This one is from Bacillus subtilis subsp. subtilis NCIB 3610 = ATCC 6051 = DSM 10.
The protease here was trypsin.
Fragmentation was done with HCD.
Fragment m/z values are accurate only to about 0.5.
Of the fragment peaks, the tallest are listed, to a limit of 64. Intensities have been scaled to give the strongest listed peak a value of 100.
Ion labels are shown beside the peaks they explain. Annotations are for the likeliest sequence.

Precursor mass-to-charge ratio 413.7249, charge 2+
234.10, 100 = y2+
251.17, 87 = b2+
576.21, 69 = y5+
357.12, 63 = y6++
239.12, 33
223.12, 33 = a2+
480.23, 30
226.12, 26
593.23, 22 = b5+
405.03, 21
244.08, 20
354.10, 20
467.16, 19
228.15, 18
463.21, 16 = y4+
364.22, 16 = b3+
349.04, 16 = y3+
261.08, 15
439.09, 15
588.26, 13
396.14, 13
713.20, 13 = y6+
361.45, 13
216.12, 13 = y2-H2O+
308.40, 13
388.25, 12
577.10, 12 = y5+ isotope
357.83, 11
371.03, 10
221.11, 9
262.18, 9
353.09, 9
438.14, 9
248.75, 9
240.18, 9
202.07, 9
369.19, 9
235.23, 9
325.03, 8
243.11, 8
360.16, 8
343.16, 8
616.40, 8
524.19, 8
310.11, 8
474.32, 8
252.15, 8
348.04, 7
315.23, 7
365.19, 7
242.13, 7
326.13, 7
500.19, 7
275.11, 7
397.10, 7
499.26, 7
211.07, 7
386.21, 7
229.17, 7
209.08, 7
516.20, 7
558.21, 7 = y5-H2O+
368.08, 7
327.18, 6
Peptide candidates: {"LHINDSK": 0.98}
Modified residues: none
Molecular formula: C35H59N11O12
Calculated monoisotopic mass: 825.4345 Da
Share of listed intensity explained: 45%
Protein: Probable endonuclease 4 (nfo, P54476)
Protein positions: 213-219
Species: Bacillus subtilis
Peptide ends: one end was not made by the enzyme
Order not fixed by the main ion series: S6-K7